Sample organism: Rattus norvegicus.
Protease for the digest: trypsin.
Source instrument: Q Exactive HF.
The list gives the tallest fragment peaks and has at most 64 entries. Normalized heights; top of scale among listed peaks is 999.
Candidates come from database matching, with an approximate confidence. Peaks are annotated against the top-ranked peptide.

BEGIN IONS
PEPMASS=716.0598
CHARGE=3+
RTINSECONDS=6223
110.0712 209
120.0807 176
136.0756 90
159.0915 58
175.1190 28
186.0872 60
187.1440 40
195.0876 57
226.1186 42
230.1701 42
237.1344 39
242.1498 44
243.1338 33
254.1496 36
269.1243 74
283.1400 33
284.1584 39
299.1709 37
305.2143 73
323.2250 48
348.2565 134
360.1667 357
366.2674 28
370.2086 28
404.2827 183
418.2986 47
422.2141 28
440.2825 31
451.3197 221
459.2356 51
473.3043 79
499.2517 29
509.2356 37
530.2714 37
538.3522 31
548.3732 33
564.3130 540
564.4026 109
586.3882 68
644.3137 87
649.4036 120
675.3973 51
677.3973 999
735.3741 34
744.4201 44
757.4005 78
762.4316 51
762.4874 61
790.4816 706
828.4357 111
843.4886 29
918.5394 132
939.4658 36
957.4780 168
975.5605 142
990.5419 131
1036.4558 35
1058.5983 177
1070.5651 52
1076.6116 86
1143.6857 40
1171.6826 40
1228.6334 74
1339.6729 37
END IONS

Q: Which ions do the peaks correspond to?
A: {"y3 +HGF": 360.17, "y4 +V": 459.24, "y5 +A": 530.27, "y6 +N": 644.31, "y7 +L": 757.40, "y8 +A": 828.44, "y9 +E": 957.48, "y10 +I": 1070.57, "y12 +GT": 1228.63, "b1 +(tmtpro)-V": 404.28, "b2 +C(cam)": 564.31, "b3 +L": 677.40, "b4 +I": 790.48, "b5 +Q": 918.54, "b6 +G": 975.56, "b7 +T": 1076.61, "y9-H2O": 939.47, "y13-NH3": 1339.67, "b7-H2O": 1058.60, "b8-H2O": 1171.68, "a3": 649.40, "a4": 762.49, "internal QG": 186.09, "internal HG": 195.09, "internal VH": 237.13, "internal IQ": 242.15, "internal IE": 243.13, "internal IQG": 299.17, "internal ALNA": 370.21, "internal NAVH": 422.21, "imm H": 110.07, "imm F": 120.08, "cleaved tag": 305.21}

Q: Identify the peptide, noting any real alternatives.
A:
  (tmtpro)-VC(cam)LIQGTIEALNAVHGF, 0.99

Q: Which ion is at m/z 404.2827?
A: The peak at m/z 404.2827 is the ion b1, which here means the first residue (V), charge 1+.

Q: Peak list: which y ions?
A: y3, y4, y5, y6, y7, y8, y9, y10 and y12.